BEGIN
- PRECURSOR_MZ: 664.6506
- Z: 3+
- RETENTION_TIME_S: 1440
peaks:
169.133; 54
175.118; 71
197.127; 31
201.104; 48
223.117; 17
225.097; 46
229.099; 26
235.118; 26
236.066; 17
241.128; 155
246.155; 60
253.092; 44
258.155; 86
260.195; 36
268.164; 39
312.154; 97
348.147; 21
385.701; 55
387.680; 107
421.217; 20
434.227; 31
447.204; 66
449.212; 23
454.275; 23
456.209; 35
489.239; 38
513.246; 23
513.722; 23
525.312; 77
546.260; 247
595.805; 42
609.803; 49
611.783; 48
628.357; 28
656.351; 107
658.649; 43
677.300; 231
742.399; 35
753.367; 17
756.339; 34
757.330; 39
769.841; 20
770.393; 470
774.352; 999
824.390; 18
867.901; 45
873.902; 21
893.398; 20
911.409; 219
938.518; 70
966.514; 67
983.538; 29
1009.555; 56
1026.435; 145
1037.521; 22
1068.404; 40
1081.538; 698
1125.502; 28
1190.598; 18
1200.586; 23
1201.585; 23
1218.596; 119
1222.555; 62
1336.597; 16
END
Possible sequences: unidentified
Observed mass: 1990.930 Da

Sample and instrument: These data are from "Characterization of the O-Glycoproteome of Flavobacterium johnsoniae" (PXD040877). The sample under study is from Flavobacterium johnsoniae UW101. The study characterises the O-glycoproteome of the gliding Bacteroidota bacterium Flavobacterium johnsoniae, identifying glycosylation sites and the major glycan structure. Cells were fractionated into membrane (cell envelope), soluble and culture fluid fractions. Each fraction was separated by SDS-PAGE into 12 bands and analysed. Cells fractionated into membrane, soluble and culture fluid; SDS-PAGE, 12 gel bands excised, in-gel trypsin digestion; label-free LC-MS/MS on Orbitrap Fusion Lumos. Sample details: strain: UW101; material: soluble fraction; extract: SDS-PAGE gel bands, trypsin digest. The protein sample was treated with trypsin for digestion. MS/MS acquired on Orbitrap Fusion Lumos.